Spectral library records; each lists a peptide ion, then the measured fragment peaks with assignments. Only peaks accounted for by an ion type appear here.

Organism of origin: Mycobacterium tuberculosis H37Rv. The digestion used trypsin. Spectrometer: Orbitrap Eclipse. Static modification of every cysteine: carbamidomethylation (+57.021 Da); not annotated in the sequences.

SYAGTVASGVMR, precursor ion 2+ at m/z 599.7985
136.0756 208 imm. Y
159.0766 30 internal-GT
175.1188 166 y1
207.1130 97 internal-YA-CO
212.1034 38 internal-AGT-H2O
223.1078 999 a2
230.1127 37 internal-AGT
235.1082 85 internal-YA
251.1029 325 b2
306.1581 44 y2
322.1401 70 b3
430.2289 54 y9-H2O++
462.2508 82 y4
465.7446 36 y10-H2O++
549.2827 208 y5
561.2709 43 b6-H2O
620.3203 669 y6
719.3867 379 y7
820.4386 168 y8
859.4465 89 y9-H2O
877.4569 526 y9
930.4844 125 y10-H2O
948.4935 673 y10
Confidence: firm, 99%

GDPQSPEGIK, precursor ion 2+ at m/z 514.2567
129.1016 162 y1-H2O
130.0860 152 y1-NH3
147.1127 231 y1
284.1246 92 internal-PEG
313.1519 120 internal-PQS
317.2189 148 y3
371.1542 64 internal-SPEG
419.7202 278 y8-NH3++
428.2338 999 y8++
543.3171 282 y5
612.3378 92 y6-H2O
630.3475 660 y6
741.3792 297 y7-NH3
758.4047 329 y7
855.4633 229 y8
Confidence: firm, 99%

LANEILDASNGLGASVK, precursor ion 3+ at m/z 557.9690
129.1021 367 y1-H2O
147.1132 280 y1
157.1337 312 a2
299.1725 206 b3
333.2148 221 y3
357.1789 217 internal-NEI
428.2183 476 b4
461.2752 999 y5
541.3036 452 b5
574.3604 283 y6
631.3836 829 y7
728.3954 269 y8-NH3
745.4279 458 y8
769.4178 237 b7
832.4618 434 y9
1018.5291 253 y11
Confidence: firm, 99%

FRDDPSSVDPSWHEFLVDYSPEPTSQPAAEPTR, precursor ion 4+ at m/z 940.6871
136.0753 79 imm. Y
171.1124 73 internal-PT-CO
175.1186 121 y1
199.1067 133 internal-PT
227.1022 112 internal-PE
371.1967 224 y7++
373.2195 151 y3
414.2003 122 internal-PTSQ
502.2627 570 y4
534.2320 335 b4
573.3013 91 y5
577.7953 402 y11++
644.3354 79 y6
690.8444 90 y13++
741.3909 999 y7
828.3638 144 b14++
869.4443 112 y8
901.8902 170 b15++
904.4196 75 b8
956.4808 144 y9
958.4401 195 b16++
1007.9730 109 b17++
1019.4436 505 b9
1065.4796 287 b18++
1154.5812 407 y11
1181.5260 88 b20-H2O++
1182.0258 197 b20-NH3++
1190.5317 121 b20++
1303.5704 85 b22++
1304.0720 157 b22++ isotope
Confidence: firm, 99%

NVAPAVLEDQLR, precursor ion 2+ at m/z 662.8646
141.1025 97 internal-AP-CO
169.0974 145 internal-AP
175.1193 47 y1
186.1240 389 a2
197.0924 51 b2-NH3
214.1190 298 b2
240.1347 38 internal-APA
267.1458 28 b3-H2O
268.1302 60 b3-NH3
268.1664 74 internal-VAP
285.1565 174 b3
288.2053 12 y2
339.2031 33 internal-VAPA
381.2509 16 internal-PAVL
416.2629 111 y3
510.2947 12 internal-PAVLE
520.7922 155 y9++
531.2894 66 y4
556.3105 23 y10++
625.3234 14 internal-PAVLED
660.3336 163 y5
773.4171 293 y6
872.4849 201 y7
943.5223 166 y8
1022.5609 10 y9-H2O
1023.5508 31 y9-NH3
1040.5736 999 y9
1111.6101 284 y10
Confidence: firm, 99%

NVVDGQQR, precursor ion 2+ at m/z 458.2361
129.1124 32 imm. R
158.0919 32 y1-NH3
175.1189 146 y1
186.1234 939 a2
214.1183 149 b2
286.1528 60 y2-NH3
303.1775 86 y2
471.2340 41 y4-NH3
488.2585 580 y4
603.2855 474 y5
702.3539 999 y6
Confidence: firm, 99%